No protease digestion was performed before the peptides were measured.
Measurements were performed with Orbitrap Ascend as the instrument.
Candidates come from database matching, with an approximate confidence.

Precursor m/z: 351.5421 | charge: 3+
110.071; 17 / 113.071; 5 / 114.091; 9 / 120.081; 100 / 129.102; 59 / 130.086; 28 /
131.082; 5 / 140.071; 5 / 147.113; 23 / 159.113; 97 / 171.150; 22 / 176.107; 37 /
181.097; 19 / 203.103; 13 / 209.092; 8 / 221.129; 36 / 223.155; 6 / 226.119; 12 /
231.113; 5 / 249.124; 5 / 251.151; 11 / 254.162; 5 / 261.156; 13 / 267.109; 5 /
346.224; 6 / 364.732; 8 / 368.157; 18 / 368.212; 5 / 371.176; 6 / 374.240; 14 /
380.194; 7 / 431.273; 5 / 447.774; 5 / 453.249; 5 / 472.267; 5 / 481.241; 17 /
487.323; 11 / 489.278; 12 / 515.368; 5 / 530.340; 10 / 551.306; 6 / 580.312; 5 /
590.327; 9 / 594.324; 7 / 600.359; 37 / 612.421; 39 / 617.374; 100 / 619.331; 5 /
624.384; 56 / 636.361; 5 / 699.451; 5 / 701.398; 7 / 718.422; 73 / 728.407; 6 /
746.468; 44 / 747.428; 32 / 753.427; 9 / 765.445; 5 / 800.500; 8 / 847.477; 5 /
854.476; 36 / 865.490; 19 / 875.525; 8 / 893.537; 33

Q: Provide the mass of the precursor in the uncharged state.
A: M = (m/z − 1.00728) × 3 = 1051.604 Da.

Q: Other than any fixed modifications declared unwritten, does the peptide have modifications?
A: The answer is no.

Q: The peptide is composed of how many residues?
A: 9 residues long.

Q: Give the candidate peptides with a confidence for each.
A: VVTEHLINK
ID confidence: 99%
Not ruled out: none

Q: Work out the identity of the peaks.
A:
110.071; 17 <imm(H)> / 113.071; 5 <none> / 114.091; 9 <none> / 120.081; 100 <none> / 129.102; 59 <y1-H2O> / 130.086; 28 <y1-NH3> /
131.082; 5 <y2(2+)> / 140.071; 5 <none> / 147.113; 23 <y1> / 159.113; 97 <none> / 171.150; 22 <a2> / 176.107; 37 <none> /
181.097; 19 <none> / 203.103; 13 <none> / 209.092; 8 <none> / 221.129; 36 <none> / 223.155; 6 <none> / 226.119; 12 <none> /
231.113; 5 <none> / 249.124; 5 <none> / 251.151; 11 <none> / 254.162; 5 <none> / 261.156; 13 <y2> / 267.109; 5 <none> /
346.224; 6 <none> / 364.732; 8 <none> / 368.157; 18 <none> / 368.212; 5 <y6-H2O(2+)> / 371.176; 6 <none> / 374.240; 14 <y3> /
380.194; 7 <none> / 431.273; 5 <none> / 447.774; 5 <none> / 453.249; 5 <none> / 472.267; 5 <none> / 481.241; 17 <none> /
487.323; 11 <y4> / 489.278; 12 <none> / 515.368; 5 <none> / 530.340; 10 <none> / 551.306; 6 <none> / 580.312; 5 <none> /
590.327; 9 <none> / 594.324; 7 <none> / 600.359; 37 <none> / 612.421; 39 <none> / 617.374; 100 <none> / 619.331; 5 <none> /
624.384; 56 <y5> / 636.361; 5 <none> / 699.451; 5 <none> / 701.398; 7 <none> / 718.422; 73 <none> / 728.407; 6 <none> /
746.468; 44 <none> / 747.428; 32 <none> / 753.427; 9 <y6> / 765.445; 5 <none> / 800.500; 8 <none> / 847.477; 5 <none> /
854.476; 36 <y7> / 865.490; 19 <none> / 875.525; 8 <none> / 893.537; 33 <none>
Likely co-fragmented peptide: SVFTSVRQK (3+, m/z 351.20): y3 431.273, y4 530.340, y5 617.374, y6 718.422, y7 865.490